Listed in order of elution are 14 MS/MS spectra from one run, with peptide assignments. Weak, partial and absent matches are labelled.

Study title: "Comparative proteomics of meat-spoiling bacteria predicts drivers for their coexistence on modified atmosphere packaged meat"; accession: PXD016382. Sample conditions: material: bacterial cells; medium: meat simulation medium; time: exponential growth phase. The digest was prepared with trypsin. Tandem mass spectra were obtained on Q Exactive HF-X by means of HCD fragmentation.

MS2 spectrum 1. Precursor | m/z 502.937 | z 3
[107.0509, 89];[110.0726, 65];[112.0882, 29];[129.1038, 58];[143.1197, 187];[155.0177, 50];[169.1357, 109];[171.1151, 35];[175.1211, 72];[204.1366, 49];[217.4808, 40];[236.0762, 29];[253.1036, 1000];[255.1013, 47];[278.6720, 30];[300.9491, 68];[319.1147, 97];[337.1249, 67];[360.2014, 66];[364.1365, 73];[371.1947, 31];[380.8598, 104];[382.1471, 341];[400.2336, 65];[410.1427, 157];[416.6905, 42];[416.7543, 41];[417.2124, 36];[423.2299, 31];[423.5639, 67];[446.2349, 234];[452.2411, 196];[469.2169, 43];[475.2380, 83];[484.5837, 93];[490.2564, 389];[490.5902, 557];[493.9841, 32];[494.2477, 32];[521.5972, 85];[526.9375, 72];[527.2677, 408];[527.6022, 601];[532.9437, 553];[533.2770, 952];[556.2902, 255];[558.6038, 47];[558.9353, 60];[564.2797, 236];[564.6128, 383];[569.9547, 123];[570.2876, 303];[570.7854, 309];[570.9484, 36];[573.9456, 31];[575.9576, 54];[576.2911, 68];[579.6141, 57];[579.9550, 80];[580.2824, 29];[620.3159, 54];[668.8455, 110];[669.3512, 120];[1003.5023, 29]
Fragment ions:
imm. H 110.0726
imm. R-NH3 112.0882
a2 143.1197
b2 171.1151
y1 175.1211
y3 360.2014
y12 3+ 446.2349
y10 2+ 570.7854
y11 2+ 620.3159
y12 2+ 668.8455
y12 2+ iso1 669.3512
y9 1003.5023
Best hit: GLPVHGQNTKN(deam)NAR [0.65]; or anything else [0.35]
Precursor neutral mass: 1505.789 Da

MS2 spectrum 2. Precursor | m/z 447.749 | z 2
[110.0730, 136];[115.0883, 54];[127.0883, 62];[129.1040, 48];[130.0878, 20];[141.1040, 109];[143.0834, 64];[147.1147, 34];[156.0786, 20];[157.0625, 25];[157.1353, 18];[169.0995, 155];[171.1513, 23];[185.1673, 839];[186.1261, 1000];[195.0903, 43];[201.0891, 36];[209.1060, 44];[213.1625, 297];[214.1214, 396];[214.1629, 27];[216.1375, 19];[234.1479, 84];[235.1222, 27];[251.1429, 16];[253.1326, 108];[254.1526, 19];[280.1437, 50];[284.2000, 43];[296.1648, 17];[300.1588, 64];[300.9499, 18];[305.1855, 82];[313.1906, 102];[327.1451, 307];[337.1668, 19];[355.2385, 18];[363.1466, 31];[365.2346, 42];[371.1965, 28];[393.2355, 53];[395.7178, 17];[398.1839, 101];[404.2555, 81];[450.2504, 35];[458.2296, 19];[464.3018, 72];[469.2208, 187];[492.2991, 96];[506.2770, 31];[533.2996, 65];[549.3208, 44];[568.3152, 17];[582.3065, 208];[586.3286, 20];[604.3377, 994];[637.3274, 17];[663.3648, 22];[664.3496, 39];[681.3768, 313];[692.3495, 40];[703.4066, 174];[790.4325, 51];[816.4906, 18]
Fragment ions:
imm. H 110.0730
a2 186.1261
b2 214.1214
internal AAH 280.1437
internal VIA 284.2000
b3-NH3 296.1648
b3 313.1906
y3 327.1451
internal AAHG 337.1668
internal VIAA 355.2385
y4 398.1839
y5 469.2208
y6 582.3065
y7-NH3 664.3496
y7 681.3768
Best hit: NVVIAAHGN [0.99]
PTMs: none
Precursor neutral mass: 893.483 Da

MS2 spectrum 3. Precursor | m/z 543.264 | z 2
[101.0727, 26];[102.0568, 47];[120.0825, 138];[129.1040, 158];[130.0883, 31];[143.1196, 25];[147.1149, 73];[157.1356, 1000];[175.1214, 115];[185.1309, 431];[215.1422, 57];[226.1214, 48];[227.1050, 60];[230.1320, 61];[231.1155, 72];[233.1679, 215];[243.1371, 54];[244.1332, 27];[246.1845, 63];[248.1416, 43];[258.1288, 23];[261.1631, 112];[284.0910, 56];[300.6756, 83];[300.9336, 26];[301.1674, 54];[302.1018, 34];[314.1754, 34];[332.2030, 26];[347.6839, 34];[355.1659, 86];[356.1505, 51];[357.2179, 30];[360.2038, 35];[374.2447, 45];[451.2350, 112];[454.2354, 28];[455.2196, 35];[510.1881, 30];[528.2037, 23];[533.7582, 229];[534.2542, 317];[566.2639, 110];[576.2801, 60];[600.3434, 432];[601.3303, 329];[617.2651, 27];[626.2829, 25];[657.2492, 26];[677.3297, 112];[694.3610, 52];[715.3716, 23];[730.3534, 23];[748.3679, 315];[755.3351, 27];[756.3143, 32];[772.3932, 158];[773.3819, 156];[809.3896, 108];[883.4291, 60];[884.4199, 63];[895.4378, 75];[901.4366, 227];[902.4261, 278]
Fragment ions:
a1 101.0727
imm. E 102.0568
imm. F 120.0825
y1 175.1214
a2 248.1416
b2-H2O 258.1288
y5 2+ 347.6839
y3 451.2350
precursor-H2O 2+ 533.7582
precursor-NH3 2+ 534.2542
y4 566.2639
b5-NH3 617.2651
y5-NH3 677.3297
y5 694.3610
y6 809.3896
Best hit: QFDKDFER isolated at M+1 [0.90]
PTMs: none
Precursor neutral mass: 1084.513 Da (M+1 peak)

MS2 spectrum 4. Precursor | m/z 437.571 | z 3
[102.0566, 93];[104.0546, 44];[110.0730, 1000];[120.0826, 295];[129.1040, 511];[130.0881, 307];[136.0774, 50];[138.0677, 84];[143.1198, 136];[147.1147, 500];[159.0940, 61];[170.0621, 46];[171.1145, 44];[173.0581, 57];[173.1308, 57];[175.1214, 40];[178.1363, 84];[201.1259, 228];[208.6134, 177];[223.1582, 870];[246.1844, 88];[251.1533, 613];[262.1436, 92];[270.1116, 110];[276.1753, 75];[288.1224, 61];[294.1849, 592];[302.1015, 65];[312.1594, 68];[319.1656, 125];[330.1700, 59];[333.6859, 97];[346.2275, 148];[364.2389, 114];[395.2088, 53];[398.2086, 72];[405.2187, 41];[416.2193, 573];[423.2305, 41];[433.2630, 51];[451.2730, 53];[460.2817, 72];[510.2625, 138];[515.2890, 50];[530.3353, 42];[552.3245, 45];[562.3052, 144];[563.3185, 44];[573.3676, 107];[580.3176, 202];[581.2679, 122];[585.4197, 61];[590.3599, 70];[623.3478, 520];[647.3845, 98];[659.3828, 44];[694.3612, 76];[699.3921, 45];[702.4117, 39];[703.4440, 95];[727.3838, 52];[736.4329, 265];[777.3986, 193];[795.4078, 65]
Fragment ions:
imm. E 102.0566
imm. H 110.0730
y1-H2O 129.1040
y1-NH3 130.0881
y1 147.1147
y4 2+ 208.6134
y2 262.1436
internal PGD 270.1116
y3 319.1656
b4 395.2088
b8 2+ 398.2086
y4 416.2193
y5 515.2890
b7 694.3612
b8-H2O 777.3986
b8 795.4078
Best hit: SGLHGEITVPGDK isolated at M+1 [0.99]
PTMs: none
Precursor neutral mass: 1309.691 Da (M+1 peak)

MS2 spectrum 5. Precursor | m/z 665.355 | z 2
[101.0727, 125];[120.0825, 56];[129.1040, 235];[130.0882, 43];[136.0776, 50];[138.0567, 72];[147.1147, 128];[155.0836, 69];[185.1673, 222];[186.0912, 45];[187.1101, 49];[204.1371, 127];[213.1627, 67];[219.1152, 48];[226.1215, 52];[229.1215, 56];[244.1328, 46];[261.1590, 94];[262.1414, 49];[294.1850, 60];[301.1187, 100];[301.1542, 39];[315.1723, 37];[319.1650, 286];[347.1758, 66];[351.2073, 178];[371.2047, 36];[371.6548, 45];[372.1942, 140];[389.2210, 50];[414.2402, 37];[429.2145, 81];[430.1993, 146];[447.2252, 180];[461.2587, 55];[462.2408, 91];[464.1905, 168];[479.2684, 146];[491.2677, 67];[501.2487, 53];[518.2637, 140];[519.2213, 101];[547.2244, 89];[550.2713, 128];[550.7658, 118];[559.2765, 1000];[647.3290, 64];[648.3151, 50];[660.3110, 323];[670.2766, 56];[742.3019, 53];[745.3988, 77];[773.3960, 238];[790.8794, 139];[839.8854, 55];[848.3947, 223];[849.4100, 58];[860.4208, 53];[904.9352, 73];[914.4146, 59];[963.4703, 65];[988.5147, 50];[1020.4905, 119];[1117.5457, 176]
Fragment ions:
imm. Q 101.0727
y1-H2O 129.1040
y1-NH3 130.0882
y1 147.1147
a2 185.1673
y2-NH3 187.1101
y2 204.1371
b2 213.1627
y3-H2O 301.1542
y3 319.1650
y11-H2O 2+ 550.2713
y11-NH3 2+ 550.7658
y11 2+ 559.2765
y9 963.4703
y10 1020.4905
y11 1117.5457
Best hit: LVPGNGQITMN(deam)GK [0.75]; or LVPGN(deam)GQITMNGK [0.20]
Localization is not certain.
Precursor neutral mass: 1328.695 Da

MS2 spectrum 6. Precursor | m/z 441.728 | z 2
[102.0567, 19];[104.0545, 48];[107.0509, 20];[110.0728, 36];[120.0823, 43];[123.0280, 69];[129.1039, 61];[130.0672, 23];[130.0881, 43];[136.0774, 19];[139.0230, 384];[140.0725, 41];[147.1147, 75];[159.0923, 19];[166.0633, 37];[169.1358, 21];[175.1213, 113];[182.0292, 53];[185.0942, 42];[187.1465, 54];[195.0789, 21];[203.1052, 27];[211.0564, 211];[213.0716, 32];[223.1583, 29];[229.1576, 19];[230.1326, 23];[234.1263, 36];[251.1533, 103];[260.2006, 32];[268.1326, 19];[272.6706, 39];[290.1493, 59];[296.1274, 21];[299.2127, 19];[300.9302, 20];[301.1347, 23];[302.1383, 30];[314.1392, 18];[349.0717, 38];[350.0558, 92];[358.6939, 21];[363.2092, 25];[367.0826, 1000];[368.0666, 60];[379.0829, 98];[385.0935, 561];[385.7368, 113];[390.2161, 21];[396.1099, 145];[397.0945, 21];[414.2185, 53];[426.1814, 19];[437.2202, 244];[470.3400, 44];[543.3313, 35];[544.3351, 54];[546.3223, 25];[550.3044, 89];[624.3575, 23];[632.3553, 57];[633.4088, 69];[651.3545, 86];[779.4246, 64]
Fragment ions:
a1 102.0567
imm. F 120.0823
y1 175.1213
a2 203.1052
y2 290.1493
b3-H2O 314.1392
y3 437.2202
y4 550.3044
y5 651.3545
Best hit: ETTLFDR isolated at M+1 [0.90]
PTMs: none
Precursor neutral mass: 881.441 Da (M+1 peak)

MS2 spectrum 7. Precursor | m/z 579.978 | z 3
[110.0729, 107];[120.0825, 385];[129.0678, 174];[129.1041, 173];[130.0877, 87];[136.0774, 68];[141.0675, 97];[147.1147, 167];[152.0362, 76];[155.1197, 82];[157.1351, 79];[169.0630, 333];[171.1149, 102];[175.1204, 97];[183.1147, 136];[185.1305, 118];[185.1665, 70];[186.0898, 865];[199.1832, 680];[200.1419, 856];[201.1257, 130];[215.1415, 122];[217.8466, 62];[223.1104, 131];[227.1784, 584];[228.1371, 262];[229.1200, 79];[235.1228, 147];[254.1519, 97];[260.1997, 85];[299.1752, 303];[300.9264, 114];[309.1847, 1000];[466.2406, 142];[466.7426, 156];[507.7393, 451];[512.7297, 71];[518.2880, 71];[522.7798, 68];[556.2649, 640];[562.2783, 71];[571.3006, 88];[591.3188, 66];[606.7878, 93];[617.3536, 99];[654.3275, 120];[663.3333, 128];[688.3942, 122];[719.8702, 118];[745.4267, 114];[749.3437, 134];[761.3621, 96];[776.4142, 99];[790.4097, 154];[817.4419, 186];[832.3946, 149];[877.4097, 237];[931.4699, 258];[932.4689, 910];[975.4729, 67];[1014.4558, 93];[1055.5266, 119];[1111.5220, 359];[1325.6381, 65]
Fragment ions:
imm. H 110.0729
b2-NH3 169.0630
y1 175.1204
b2 186.0898
b3 299.1752
y7 2+ 507.7393
y8 2+ 556.2649
y9 2+ 606.7878
y10-H2O 2+ 654.3275
y10 2+ 663.3333
y11 2+ 719.8702
y5 749.3437
y12 2+ 776.4142
y6 877.4097
y7 1014.4558
y8 1111.5220
y10 1325.6381
Best hit: GQLILTPHQMEWQR isolated at M+1 [0.99]
PTMs: none
Precursor neutral mass: 1736.912 Da (M+1 peak)

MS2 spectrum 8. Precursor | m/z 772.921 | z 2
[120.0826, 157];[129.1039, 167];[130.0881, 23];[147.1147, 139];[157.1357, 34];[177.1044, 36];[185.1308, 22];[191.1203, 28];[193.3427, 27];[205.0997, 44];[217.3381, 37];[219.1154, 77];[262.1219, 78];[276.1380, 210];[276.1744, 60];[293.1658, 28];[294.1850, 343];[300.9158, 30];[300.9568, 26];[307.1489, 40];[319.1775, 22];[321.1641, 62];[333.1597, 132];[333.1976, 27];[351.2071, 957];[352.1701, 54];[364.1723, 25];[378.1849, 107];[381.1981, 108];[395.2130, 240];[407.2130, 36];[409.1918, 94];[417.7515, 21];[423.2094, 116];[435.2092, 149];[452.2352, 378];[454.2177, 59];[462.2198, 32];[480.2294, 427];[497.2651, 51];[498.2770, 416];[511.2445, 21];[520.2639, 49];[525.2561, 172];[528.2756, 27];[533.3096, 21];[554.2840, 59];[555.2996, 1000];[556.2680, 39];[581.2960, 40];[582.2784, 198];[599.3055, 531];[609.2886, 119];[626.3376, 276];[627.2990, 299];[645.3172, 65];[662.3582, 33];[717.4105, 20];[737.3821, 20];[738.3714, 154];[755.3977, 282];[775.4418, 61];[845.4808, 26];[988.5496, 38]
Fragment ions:
a2 157.1357
b2 185.1308
y3 333.1976
y5 533.3096
b5 556.2680
y6-NH3 645.3172
y6 662.3582
y7 775.4418
y9 988.5496
Best hit: ALENQNVIETVTGR isolated at M+1 [0.30]; or anything else [0.70]
Precursor neutral mass: 1543.827 Da (M+1 peak)

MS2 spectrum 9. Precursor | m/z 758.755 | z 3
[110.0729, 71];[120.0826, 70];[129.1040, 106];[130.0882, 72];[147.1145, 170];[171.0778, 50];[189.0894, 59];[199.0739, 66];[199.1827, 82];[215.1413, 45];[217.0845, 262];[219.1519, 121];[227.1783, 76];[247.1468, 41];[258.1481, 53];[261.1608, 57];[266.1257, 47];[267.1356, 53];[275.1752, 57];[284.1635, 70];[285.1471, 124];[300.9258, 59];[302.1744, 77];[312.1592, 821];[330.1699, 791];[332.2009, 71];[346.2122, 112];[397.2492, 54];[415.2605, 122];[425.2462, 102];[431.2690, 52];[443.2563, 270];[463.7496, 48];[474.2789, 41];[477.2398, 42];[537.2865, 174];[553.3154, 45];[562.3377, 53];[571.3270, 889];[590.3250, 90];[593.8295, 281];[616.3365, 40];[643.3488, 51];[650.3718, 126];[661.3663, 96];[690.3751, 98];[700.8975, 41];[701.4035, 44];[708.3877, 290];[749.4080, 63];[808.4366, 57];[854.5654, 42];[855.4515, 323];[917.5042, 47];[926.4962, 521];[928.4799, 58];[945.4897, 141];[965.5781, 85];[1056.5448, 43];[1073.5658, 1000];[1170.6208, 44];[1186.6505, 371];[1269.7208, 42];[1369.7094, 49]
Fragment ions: none
Best hit: not identified
Precursor neutral mass: 2273.243 Da

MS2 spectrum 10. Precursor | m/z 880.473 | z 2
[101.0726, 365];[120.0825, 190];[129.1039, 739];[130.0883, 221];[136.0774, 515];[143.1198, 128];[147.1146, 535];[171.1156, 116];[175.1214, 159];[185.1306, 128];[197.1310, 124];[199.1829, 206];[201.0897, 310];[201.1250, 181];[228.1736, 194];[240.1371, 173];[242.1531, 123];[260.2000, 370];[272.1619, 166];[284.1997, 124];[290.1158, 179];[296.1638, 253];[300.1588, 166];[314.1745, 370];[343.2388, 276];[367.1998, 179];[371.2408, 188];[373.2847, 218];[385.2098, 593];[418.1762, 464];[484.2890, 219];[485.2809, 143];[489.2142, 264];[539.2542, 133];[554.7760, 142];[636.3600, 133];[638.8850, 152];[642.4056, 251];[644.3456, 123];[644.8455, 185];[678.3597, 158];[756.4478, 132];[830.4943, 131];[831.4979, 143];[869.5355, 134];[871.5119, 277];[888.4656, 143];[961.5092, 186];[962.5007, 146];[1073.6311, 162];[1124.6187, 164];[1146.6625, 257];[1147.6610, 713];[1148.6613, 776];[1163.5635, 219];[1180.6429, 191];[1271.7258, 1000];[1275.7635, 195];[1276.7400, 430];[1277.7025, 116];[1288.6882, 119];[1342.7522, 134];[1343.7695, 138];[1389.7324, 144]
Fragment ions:
imm. Q 101.0726
imm. F 120.0825
y1 175.1214
internal TGI 272.1619
b2 290.1158
b3 418.1762
b4 489.2142
y12 2+ 636.3600
y6 642.4056
y7 756.4478
y8 869.5355
y10 1073.6311
y12 1271.7258
y13 1342.7522
Best hit: W(diox)AQAPTGFLNPVTGIR [0.90]
PTMs: dioxidation on W1
Precursor neutral mass: 1758.931 Da

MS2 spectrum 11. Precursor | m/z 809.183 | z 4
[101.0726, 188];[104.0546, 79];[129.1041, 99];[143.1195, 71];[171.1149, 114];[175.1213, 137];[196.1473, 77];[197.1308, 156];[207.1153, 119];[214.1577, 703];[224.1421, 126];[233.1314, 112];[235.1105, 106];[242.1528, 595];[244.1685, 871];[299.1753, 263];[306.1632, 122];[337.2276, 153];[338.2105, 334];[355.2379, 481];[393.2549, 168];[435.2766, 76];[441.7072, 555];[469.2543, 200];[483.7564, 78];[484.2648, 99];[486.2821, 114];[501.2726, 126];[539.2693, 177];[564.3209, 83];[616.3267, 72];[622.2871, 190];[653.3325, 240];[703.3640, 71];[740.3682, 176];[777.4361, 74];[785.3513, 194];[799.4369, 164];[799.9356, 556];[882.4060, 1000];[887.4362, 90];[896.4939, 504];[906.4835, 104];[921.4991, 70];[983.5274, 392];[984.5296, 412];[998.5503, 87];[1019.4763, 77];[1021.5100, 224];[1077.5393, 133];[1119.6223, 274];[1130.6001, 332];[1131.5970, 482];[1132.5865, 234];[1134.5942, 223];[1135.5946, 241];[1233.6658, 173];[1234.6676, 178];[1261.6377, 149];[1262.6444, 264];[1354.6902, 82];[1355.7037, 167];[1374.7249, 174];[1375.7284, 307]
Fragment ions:
imm. Q 101.0726
imm. M 104.0546
a2 143.1195
b2 171.1149
y1 175.1213
b3 299.1753
y2 306.1632
y7 2+ 441.7072
y5 622.2871
y6 785.3513
y7 882.4060
b19 2+ 998.5503
b21 2+ 1119.6223
Best hit: VAQVGVTTTEADKRPDLTIIEIPYGQMMR isolated at M+1 [0.90]
PTMs: none
Precursor neutral mass: 3232.703 Da (M+1 peak)

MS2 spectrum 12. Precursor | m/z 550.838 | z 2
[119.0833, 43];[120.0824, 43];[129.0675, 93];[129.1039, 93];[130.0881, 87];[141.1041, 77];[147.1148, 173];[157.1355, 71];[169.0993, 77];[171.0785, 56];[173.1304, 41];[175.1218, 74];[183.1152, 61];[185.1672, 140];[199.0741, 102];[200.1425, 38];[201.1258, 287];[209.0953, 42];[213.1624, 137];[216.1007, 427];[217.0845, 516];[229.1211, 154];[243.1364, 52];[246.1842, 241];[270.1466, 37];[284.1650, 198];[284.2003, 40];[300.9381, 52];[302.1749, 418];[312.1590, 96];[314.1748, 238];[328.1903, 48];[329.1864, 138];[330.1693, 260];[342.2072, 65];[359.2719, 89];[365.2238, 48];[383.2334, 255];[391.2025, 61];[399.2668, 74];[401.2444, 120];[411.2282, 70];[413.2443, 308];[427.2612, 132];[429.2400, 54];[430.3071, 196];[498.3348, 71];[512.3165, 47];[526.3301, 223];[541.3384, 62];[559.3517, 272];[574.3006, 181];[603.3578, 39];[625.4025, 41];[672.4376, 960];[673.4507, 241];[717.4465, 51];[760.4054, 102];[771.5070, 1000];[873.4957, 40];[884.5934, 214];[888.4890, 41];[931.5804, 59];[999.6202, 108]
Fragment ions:
y1-H2O 129.1039
y1-NH3 130.0881
y1 147.1148
internal LV-CO 185.1672
b2-H2O 199.0741
internal N(deam)L-CO 201.1258
internal LV 213.1624
b2 217.0845
internal N(deam)L 229.1211
internal LE 243.1364
y2 246.1842
internal AIV 284.2003
a3 302.1749
b3-H2O 312.1590
internal LEA 314.1748
internal N(deam)LV 328.1903
b3 330.1693
internal VLE 342.2072
y3 359.2719
a4 401.2444
b4-H2O 411.2282
internal VLEA 413.2443
internal LEAI 427.2612
b4 429.2400
y4 430.3071
y5-H2O 541.3384
y5 559.3517
y6 672.4376
y7 771.5070
y8 884.5934
y9 999.6202
Best hit: TN(deam)LVLEAIVK [0.99]
PTMs: deamidation on N2
Precursor neutral mass: 1099.661 Da

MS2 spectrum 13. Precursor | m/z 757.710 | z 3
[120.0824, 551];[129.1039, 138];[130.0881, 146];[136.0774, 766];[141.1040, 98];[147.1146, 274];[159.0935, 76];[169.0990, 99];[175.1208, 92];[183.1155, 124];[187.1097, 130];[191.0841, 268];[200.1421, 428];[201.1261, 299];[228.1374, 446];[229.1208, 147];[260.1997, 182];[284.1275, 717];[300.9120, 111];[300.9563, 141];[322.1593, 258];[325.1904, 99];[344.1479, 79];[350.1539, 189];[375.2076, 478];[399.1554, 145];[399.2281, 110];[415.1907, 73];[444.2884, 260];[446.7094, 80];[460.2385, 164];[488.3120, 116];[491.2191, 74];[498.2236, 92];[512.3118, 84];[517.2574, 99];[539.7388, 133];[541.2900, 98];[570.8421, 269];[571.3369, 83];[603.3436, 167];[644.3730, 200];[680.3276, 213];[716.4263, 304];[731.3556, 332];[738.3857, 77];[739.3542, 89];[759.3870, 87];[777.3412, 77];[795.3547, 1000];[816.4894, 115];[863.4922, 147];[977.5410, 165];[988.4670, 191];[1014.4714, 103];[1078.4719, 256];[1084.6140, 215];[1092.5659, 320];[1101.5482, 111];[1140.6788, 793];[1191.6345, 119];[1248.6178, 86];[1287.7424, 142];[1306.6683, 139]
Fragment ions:
imm. F 120.0824
y1-H2O 129.1039
y1-NH3 130.0881
imm. Y 136.0774
y1 147.1146
y2 260.1997
internal DPA 284.1275
b3-NH3 344.1479
internal NFL 375.2076
internal DPAD 399.1554
b8 2+ 446.7094
b4 460.2385
y4 488.3120
internal FLDD 491.2191
internal PADVD 498.2236
b5 517.2574
b10 2+ 539.7388
y5 603.3436
b6 680.3276
y6 716.4263
b7-CH4SO 731.3556
b14 2+ 777.3412
b7 795.3547
y7 863.4922
y8 977.5410
b10-CH4SO 1014.4714
b10 1078.4719
y9 1092.5659
y10 1191.6345
y11 1306.6683
Best hit: RM(ox)GVGYDPADVDNFLDDIIK isolated at M+2 [0.99]
PTMs: oxidation on M2
Precursor neutral mass: 2270.108 Da (M+2 peak)

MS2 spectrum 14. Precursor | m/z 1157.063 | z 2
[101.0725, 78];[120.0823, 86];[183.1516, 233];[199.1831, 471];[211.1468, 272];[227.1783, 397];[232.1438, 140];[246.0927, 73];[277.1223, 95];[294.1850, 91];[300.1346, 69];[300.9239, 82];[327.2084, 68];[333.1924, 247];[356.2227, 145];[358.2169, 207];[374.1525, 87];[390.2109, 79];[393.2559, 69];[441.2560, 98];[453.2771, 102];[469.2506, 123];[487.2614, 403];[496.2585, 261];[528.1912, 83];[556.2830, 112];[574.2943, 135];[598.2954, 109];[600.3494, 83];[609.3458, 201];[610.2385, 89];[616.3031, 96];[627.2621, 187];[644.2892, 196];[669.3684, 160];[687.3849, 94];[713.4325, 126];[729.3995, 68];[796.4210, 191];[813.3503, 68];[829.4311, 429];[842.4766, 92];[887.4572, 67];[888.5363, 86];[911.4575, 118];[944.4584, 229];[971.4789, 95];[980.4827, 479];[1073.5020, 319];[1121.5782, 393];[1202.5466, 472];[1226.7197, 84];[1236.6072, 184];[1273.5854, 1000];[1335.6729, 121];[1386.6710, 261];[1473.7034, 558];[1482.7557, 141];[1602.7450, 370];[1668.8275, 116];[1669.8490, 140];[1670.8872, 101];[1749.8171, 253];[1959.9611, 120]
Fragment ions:
imm. Q 101.0725
imm. F 120.0823
b2 246.0927
b3 374.1525
y3 393.2559
b5-NH3 528.1912
b6-NH3 627.2621
b6 644.2892
y7 796.4210
b7-NH3 813.3503
y10 1121.5782
y11 1236.6072
y12 1335.6729
y13 1482.7557
y14 1668.8275
Best hit: NMQGNVWFVDPIDGTMNFVK isolated at M+1 [0.90]
PTMs: none
Precursor neutral mass: 2312.111 Da (M+1 peak)